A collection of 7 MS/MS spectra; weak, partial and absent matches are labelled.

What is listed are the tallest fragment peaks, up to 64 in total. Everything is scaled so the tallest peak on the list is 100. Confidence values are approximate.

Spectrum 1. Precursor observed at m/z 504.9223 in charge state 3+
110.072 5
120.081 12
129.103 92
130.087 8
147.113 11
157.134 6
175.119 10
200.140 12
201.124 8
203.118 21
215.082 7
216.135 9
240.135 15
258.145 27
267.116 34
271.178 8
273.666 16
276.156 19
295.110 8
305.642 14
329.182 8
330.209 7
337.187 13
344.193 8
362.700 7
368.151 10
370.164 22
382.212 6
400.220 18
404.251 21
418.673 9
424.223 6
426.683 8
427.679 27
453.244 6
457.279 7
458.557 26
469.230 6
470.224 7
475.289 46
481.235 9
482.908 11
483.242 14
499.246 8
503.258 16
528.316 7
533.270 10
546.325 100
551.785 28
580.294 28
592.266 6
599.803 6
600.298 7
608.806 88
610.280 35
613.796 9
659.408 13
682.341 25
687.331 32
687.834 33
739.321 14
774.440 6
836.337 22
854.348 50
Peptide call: SKQLEEDIAAKEK plus an aluminium ion in place of three protons (+23.958 Da), site not determined, 0.90
Protein: Isoform 6 of Tropomyosin alpha-1 chain (TPM1, P09493-6)
Measured neutral mass: 1511.745 Da
Peaks accounted for:
y1+ 147.11
y2+ 276.16
y3+ 404.25
y4+ 475.29
y5+ 546.33
y5++ 273.67
y6+ 659.41
y6++ 330.21
y7+ 774.44
b2+ 216.14
b3+ 344.19
b4+ 457.28
b5+ 610.28
b5++ 305.64
b6+ 739.32
b6++ 370.16
b7+ 854.35
b7++ 427.68
y1-H2O+ 129.10
y1-NH3+ 130.09
y2-H2O+ 258.15
y5-H2O+ 528.32
b5-H2O+ 592.27
b7-H2O+ 836.34
b7-H2O++ 418.67
precursor-NH3+++ 499.25
internal AK 200.14
internal AAK 271.18
internal AKE 329.18
internal AAKE 400.22

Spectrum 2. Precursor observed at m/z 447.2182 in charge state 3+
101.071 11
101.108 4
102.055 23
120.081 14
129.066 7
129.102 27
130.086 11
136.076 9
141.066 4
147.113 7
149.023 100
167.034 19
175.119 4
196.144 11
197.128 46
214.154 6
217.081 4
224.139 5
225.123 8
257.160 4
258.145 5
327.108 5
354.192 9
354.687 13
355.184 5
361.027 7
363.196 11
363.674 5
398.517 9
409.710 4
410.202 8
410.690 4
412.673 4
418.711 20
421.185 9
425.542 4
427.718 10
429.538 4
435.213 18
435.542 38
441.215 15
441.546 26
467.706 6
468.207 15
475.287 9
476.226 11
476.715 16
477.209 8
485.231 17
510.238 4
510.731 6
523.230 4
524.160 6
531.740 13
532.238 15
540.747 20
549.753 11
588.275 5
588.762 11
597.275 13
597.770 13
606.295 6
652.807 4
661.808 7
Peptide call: QLEDELVSLQK + a calcium ion in place of two protons (+37.947 Da) (site open), 0.90
Protein: Tropomyosin alpha-1 chain (TPM1, P09493)
Measured neutral mass: 1338.633 Da
Peaks accounted for:
y1+ 147.11
y4+ 475.29
y8++ 485.23
y9++ 549.75
y10++ 606.30
b4+ 524.16
y1-H2O+ 129.10
y1-NH3+ 130.09
y2-H2O+ 257.16
y2-NH3+ 258.15
y8-H2O++ 476.23
y8-NH3++ 476.72
y9-H2O++ 540.75
b2-H2O+ 224.14
b2-NH3+ 225.12
a1+ 101.07
a2+ 214.15
precursor-H2O+++ 441.22
precursor-NH3+++ 441.55
immonium K 101.11
immonium E 102.06

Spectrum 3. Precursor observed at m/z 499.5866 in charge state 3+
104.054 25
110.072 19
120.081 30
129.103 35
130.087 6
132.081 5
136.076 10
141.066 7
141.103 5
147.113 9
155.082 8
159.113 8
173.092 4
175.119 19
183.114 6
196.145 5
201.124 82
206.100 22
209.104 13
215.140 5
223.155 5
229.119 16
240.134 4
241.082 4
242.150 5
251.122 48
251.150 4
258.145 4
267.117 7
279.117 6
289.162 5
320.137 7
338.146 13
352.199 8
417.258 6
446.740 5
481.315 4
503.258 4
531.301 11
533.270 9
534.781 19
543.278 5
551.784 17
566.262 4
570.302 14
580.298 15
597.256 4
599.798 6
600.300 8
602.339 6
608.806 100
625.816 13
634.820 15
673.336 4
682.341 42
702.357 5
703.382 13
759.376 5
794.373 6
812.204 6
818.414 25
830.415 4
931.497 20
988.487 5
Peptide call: unidentified
Measured neutral mass: 1495.738 Da

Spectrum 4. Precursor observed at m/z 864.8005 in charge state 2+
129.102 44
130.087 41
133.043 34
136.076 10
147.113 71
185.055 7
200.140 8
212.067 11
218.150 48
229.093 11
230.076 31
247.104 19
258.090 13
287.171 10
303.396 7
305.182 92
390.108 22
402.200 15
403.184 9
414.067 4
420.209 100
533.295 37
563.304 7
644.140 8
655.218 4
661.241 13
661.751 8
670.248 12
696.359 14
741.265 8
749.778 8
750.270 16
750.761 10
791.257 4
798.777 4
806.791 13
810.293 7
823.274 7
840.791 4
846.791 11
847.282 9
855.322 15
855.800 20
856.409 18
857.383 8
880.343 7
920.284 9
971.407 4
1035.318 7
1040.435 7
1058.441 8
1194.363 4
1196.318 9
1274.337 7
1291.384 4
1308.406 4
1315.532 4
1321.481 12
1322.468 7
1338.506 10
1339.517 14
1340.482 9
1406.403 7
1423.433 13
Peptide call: unidentified
Measured neutral mass: 1727.586 Da

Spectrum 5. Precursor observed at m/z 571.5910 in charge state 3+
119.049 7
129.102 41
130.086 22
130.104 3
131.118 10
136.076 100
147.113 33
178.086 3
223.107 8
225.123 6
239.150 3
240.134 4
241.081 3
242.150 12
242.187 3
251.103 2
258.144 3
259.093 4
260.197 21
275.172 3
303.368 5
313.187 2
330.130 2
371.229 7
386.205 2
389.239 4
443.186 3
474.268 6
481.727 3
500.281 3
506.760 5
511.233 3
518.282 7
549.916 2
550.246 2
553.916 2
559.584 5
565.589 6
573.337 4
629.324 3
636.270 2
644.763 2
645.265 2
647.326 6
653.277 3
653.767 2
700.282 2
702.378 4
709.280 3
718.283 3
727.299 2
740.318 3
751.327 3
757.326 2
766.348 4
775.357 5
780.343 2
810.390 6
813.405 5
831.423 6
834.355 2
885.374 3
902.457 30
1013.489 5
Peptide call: unidentified
Measured neutral mass: 1711.751 Da

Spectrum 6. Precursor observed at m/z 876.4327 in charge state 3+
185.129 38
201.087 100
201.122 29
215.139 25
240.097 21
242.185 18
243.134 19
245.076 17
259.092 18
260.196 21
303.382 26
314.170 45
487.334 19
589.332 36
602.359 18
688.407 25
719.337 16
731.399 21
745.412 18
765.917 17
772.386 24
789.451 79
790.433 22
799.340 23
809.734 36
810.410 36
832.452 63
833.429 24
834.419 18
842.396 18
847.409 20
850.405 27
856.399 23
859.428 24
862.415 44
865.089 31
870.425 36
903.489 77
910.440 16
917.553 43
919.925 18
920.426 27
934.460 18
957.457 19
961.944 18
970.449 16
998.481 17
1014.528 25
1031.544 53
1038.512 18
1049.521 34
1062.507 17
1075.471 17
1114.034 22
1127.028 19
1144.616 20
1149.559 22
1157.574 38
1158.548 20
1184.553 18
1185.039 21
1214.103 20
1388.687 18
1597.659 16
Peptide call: AELSEGKC[+57.0215]AELEEELKTVTNNLK with a sodium ion in place of a proton (+21.982 Da); the site is not settled, 0.90
Protein: Tropomyosin alpha-1 chain (TPM1, P09493)
Measured neutral mass: 2626.276 Da
Peaks accounted for:
y2+ 260.20
y5+ 589.33
y6+ 688.41
y7+ 789.45
y8+ 917.55
y13++ 765.92
y18++ 1049.52
y19++ 1114.03
y20++ 1157.57
y21++ 1214.10
y21+++ 809.73
b2+ 201.09
b3+ 314.17
b14+ 1597.66
b14++ 799.34
b16++ 919.93
b17++ 970.45
b21++ 1184.55
y2-H2O+ 242.19
b17-NH3++ 961.94
precursor-H2O+++ 870.43
b16++ isotope 920.43

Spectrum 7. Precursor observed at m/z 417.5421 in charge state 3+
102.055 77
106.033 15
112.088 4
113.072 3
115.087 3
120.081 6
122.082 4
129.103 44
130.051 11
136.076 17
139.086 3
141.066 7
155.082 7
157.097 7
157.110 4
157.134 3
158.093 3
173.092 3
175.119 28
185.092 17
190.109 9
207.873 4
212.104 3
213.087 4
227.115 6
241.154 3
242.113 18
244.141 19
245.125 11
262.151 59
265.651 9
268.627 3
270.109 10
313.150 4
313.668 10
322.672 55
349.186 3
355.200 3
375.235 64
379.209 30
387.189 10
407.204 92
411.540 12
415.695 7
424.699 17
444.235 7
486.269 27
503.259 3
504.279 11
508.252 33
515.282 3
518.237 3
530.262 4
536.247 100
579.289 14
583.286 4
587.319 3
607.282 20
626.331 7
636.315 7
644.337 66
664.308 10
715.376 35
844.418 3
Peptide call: RSYEAGT[-18.0106]EISR, 0.85
Formula: C52H83N17O19
Protein: Gamma-butyrobetaine dioxygenase (BBOX1, O75936)
Measured neutral mass: 1249.604 Da
Peaks accounted for:
y1+ 175.12
y2+ 262.15
y3+ 375.24
y4+ 504.28
y5+ 587.32
y6+ 644.34
y6++ 322.67
y7+ 715.38
y8+ 844.42
b2+ 244.14
b3+ 407.20
b4+ 536.25
b4++ 268.63
b5+ 607.28
b6+ 664.31
y1-H2O+ 157.11
y1-NH3+ 158.09
y2-NH3+ 245.13
y4-H2O+ 486.27
y6-H2O+ 626.33
y6-H2O++ 313.67
y7-H2O++ 349.19
b2-NH3+ 227.12
b4-H2O+ 518.24
a3+ 379.21
a4+ 508.25
a5+ 579.29
a6+ 636.32
precursor-H2O+++ 411.54
internal GT[-18.0106]-CO 113.07
internal GT[-18.0106] 141.07
internal T[-18.0106]E-CO 185.09
internal AGT[-18.0106] 212.10
internal T[-18.0106]E 213.09
internal GT[-18.0106]E 270.11
immonium E 102.06
immonium R-NH3 112.09
immonium Y 136.08

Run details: The sample analysed here came from Homo sapiens. Sample conditions: material: cell-derived xenograft tumor; extract: HA-agarose immunoprecipitate, tryptic digest. Proteolytic enzyme: trypsin. Tandem mass spectra were obtained on Q Exactive HF by means of HCD fragmentation.